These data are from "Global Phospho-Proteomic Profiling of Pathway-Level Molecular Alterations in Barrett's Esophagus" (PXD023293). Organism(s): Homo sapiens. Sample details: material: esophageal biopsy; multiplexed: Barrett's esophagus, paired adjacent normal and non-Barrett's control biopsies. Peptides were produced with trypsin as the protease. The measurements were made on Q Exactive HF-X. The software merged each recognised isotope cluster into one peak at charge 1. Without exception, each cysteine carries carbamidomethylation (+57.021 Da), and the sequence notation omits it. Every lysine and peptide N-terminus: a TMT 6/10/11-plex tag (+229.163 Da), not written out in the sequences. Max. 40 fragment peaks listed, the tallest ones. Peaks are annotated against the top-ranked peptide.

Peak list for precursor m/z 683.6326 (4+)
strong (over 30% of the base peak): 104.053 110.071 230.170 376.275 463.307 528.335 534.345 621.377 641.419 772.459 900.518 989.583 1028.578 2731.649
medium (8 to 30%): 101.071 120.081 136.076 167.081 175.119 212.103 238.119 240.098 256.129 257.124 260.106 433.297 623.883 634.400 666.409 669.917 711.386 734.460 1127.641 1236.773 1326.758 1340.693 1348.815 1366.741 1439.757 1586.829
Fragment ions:
376.275  y_1 +K
433.297  y_2 +G
772.459  y_5 +PNQ
1340.693  b_8
1439.757  b_9 +V
1586.829  b_10 +F
101.071  imm(Q)
104.053  imm(M)
120.081  imm(F)
136.076  imm(Y)
230.170  tag ion
Sequences that fit:
#1 MDYKGDATVFFILPNQGK (90%)
Mods: only the fixed ones; Molecular formula: C118[13C]12H202N25[15N]3O33S; Monoisotopic mass: 2730.5023 Da; Precursor error: -0.4 ppm; Cleavages seen: 6 of 17; Measured neutral mass: 2730.501 Da
Probable second peptide in the scan: AVQLMQQVASNGATLPSALSASK, 4+, precursor 683.39. Ions: y_2 463.307, b_3 528.335, y_3 534.345, y_4 621.377, b_4 641.419, y_5 734.460, b_6 900.518, y_8 989.583, b_7 1028.578, b_8 1127.641